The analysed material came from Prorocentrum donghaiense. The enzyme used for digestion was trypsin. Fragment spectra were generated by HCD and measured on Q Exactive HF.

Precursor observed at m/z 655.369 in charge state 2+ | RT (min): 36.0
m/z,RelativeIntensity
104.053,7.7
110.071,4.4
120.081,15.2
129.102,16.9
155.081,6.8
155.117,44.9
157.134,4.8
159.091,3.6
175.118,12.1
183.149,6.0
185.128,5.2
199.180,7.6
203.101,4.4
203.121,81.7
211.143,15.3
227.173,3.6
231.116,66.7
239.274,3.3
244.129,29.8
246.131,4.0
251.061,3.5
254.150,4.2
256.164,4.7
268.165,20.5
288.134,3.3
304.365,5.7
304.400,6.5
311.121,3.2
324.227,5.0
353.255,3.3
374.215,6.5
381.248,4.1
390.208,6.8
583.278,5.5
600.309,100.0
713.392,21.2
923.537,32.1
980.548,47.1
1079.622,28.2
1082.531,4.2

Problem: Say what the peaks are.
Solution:
| m/z | ion |
|---|---|
| 175.12 | y1 +R |
| 374.22 | y4 +GAA |
| 600.31 | y6 +PE |
| 713.39 | y7 +L |
| 923.54 | y9 +PL |
| 980.55 | y10 +G |
| 1079.62 | y11 +V |
| 231.12 | b2 +VM |
| 583.28 | y6-17 |
| 203.12 | a2 |
| 155.08 | GP internal |
| 183.15 | PL-28 internal |
| 199.18 | LL-28 internal |
| 211.14 | PL internal |
| 227.17 | LL internal |
| 254.15 | VGP internal |
| 268.17 | GPL internal |
| 324.23 | PLL internal |
| 381.25 | GPLL internal |
| 104.05 | immonium M |

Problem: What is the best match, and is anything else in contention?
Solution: VMVGPLLPEGAAR
Certainty: very strong, 99%
Other candidates: -

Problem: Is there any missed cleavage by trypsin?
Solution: None.

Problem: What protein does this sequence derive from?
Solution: Aldehyde dehydrogenase (PCOR1329_LOCUS64267, A0ABN9W822, Prorocentrum cordatum), residues 459 to 471.